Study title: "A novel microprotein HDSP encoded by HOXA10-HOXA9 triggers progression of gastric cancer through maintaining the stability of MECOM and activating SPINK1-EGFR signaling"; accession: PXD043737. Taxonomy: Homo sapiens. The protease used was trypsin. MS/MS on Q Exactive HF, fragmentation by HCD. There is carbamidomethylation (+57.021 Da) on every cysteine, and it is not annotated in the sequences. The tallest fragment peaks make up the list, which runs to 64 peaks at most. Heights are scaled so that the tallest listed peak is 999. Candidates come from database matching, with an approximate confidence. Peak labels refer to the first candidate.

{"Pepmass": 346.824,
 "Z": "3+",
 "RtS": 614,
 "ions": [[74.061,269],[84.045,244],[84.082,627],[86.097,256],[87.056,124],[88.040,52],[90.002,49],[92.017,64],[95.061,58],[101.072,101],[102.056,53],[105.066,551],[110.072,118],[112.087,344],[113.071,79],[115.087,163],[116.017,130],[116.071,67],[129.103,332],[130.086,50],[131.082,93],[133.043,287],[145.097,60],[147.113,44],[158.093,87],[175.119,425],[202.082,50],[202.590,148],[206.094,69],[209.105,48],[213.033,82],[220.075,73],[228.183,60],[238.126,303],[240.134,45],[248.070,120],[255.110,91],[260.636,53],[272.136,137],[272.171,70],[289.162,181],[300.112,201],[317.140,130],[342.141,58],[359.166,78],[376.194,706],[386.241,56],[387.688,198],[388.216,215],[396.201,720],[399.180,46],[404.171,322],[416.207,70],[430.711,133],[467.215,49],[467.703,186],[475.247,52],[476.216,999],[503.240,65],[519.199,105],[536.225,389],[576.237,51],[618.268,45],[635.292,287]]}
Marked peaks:
ion	m/z
y1	175.119
y2	289.162
y3	376.194
y4	536.225
y5	635.292
y6++	396.201
y7++	476.216
b2	248.070
b3	404.171
b3++	202.590
b4	503.240
y1-NH3	158.093
y2-NH3	272.136
y3-NH3	359.166
y4-NH3	519.199
y5-NH3	618.268
y6-NH3++	387.688
y7-H2O++	467.215
y7-NH3++	467.703
a2	220.075
a4	475.247
SN internal	202.082
CR internal	317.140
CRV internal	416.207
CRVC internal	576.237
imm N	87.056
imm R-NH3	112.087
imm C(cam)	133.043
Peptide call: SCRVCSNR (confident, 99%)
Mods: only the fixed ones
Molecular formula: C37H67N17O14S2
Bonds covered: 7 of 7
Species: Homo sapiens
Precursor neutral mass: 1037.450 Da
Residues the ladder does not order: none